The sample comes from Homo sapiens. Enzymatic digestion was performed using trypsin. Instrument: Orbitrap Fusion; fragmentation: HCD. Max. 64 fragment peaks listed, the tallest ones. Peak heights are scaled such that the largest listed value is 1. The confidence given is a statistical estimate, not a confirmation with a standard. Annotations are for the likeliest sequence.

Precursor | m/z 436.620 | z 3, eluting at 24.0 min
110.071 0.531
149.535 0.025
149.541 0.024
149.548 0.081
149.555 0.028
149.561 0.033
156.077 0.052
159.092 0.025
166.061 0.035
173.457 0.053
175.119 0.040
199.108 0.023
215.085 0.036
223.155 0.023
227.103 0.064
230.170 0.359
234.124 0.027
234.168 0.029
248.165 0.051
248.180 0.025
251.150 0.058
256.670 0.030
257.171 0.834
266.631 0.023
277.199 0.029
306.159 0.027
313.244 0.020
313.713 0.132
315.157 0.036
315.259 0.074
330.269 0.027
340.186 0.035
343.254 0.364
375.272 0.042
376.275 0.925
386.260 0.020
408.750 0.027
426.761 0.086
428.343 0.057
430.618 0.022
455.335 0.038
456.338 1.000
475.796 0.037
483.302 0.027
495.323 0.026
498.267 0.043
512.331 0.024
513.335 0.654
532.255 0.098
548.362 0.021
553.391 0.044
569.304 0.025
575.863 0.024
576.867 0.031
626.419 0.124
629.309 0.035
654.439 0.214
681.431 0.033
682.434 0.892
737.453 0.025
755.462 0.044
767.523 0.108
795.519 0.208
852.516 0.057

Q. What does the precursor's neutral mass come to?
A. That works out to 1306.838 Da: (m/z − 1.00728) × 3.

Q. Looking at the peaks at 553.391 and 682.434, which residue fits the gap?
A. The distance between the peaks is 129.043, which fits the residue mass of glutamate (E), 129.043.

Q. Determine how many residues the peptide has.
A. 7 residues in total.

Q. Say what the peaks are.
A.
| m/z | ion |
|---|---|
| 376.275 | y(1) |
| 513.335 | y(2) |
| 257.171 | y(2)(2+) |
| 626.419 | y(3) |
| 313.713 | y(3)(2+) |
| 755.462 | y(4) |
| 852.516 | y(5) |
| 426.761 | y(5)(2+) |
| 483.302 | y(6)(2+) |
| 343.254 | b(1) |
| 456.338 | b(2) |
| 553.391 | b(3) |
| 682.434 | b(4) |
| 795.519 | b(5) |
| 495.323 | y(2)-H2O |
| 737.453 | y(4)-H2O |
| 315.259 | a(1) |
| 428.343 | a(2) |
| 654.439 | a(4) |
| 767.523 | a(5) |
| 430.618 | precursor-H2O(3+) |
| 199.108 | PE-CO internal |
| 223.155 | LH-CO internal |
| 227.103 | PE internal |
| 251.150 | LH internal |
| 340.186 | LPE internal |
| 110.071 | immonium H |
| 230.170 | whole tag |

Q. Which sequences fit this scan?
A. [TMT6plex]-LLPELHK[TMT6plex] (very strong, 99%)

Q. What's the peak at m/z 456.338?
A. The peak at m/z 456.338 is the ion b(2), which here means the first 2 residues (LL), charge 1+.

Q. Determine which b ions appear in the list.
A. b1, b2, b3, b4 and b5.